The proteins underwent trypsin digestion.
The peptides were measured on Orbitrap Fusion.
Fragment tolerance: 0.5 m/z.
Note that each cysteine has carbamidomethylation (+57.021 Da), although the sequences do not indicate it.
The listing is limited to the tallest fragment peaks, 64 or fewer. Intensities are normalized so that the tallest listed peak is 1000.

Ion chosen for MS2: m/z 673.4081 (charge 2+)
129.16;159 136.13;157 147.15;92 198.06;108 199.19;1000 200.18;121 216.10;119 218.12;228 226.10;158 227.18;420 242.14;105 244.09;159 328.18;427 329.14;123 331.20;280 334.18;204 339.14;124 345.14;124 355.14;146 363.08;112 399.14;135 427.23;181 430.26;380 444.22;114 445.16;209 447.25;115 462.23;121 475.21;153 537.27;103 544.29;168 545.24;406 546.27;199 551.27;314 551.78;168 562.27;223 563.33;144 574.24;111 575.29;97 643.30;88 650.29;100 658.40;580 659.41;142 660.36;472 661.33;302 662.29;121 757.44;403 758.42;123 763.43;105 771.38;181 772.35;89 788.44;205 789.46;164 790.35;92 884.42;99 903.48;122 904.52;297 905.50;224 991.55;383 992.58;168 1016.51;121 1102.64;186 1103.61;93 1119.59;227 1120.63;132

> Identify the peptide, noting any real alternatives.
LIQSFVIDVIAK
Confidence in the match: almost certain, 99%

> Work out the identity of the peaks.
y1-H2O 129.16, y1 147.15, a2 199.19, y2 218.12, b2 227.18, y3 331.20, b3 355.14, y4 430.26, y5 545.24, y10-H2O^2 551.27, y6 658.40, y6 13C 659.41, y7 757.44, y7 13C 758.42, y8 904.52, y9 991.55, y9 13C 992.58, y10 1119.59, y10 13C 1120.63

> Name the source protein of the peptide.
Phospholipase/Carboxylesterase (Tery_2641, Q111I8), residues 193 to 204.

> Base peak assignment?
For m/z 199.19, the assignment is a2: the first 2 residues (LI), charge 1+, minus CO.